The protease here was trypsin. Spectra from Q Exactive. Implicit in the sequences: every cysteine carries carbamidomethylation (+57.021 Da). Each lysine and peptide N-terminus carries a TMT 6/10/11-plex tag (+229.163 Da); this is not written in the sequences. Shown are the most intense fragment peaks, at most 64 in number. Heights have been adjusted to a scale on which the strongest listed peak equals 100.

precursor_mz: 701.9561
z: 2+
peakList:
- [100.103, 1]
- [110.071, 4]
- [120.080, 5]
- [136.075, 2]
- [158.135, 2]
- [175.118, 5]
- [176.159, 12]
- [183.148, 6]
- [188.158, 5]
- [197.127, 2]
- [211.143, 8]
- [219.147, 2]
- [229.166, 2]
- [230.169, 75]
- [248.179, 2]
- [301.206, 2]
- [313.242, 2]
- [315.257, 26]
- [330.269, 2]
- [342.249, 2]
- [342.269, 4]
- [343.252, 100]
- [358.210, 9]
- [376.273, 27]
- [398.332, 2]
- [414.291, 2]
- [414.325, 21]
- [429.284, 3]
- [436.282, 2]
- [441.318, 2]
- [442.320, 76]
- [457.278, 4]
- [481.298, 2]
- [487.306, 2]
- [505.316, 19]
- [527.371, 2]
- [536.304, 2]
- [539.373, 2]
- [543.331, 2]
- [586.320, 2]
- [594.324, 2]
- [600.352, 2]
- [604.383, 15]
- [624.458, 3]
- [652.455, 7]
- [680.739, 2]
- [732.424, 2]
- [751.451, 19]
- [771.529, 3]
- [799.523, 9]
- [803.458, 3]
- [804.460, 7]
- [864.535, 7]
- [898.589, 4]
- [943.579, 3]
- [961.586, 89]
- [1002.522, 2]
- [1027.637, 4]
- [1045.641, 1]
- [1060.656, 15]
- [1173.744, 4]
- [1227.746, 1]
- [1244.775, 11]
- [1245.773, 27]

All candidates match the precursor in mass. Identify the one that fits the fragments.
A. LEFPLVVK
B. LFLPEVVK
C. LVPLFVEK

C, peptide LVPLFVEK.

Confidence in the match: 0.99
Peak labels: [(120.080, "F immonium"), (183.148, "int. PL-CO"), (197.127, "int. VP"), (211.143, "int. PL"), (230.169, "intact tag"), (315.257, "a1"), (343.252, "b1"), (358.210, "int. PLF"), (376.273, "y1"), (414.325, "a2"), (442.320, "b2"), (457.278, "int. VPLF"), (481.298, "y6++"), (487.306, "y2-H2O"), (505.316, "y2"), (539.373, "b3"), (586.320, "int. PLFVE"), (604.383, "y3"), (624.458, "a4"), (652.455, "b4"), (751.451, "y4"), (771.529, "a5"), (799.523, "b5"), (864.535, "y5"), (898.589, "b6"), (943.579, "y6-H2O"), (961.586, "y6"), (1027.637, "b7"), (1060.656, "y7")]